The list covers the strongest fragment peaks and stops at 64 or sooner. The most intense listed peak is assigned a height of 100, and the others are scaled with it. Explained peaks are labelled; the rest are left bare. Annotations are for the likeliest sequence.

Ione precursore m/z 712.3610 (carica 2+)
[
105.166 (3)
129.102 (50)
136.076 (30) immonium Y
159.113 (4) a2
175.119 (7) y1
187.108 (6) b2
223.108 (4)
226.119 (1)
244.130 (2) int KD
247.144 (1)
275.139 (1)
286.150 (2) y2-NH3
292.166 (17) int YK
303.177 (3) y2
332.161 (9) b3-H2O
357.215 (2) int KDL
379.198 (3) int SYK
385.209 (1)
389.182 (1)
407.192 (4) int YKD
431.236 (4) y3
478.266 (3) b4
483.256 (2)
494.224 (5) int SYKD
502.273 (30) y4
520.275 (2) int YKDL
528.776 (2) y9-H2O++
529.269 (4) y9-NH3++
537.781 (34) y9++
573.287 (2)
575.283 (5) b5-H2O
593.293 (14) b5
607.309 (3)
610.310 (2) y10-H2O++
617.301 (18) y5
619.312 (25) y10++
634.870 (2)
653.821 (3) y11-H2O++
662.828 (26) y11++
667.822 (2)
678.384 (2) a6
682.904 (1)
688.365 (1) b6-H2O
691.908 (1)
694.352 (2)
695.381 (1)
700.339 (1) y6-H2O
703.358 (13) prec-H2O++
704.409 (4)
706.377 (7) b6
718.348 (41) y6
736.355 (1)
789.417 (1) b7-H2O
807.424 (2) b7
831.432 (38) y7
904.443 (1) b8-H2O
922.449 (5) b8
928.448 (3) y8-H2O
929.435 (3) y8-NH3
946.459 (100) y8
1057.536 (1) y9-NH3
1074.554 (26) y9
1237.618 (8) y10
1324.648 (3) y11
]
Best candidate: VSYKDLTDAQQR [99%]
Mods: none; Chemical formula: C60H98N18O22; Calculated monoisotopic mass: 1422.7103 Da; Precursor mass error: -2.0 ppm; Intensity explained: 86%; Bond coverage: 11 of 11; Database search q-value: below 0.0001; Protein match: Uncharacterized protein (Amuc_1426, B2UKX5); Location: 54-65; Taxon: Akkermansia muciniphila; Measured neutral mass: 1422.707 Da

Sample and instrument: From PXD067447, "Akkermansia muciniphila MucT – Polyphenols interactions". Source species: Akkermansia muciniphila ATCC BAA-835. Conditions of this sample: strain: MucT (ATCC BAA-835); material: cells; medium: basal medium; treatment: vehicle control; time: 21 h. The protein sample was treated with trypsin for digestion. How were the spectra acquired? On Orbitrap Exploris 480, using HCD.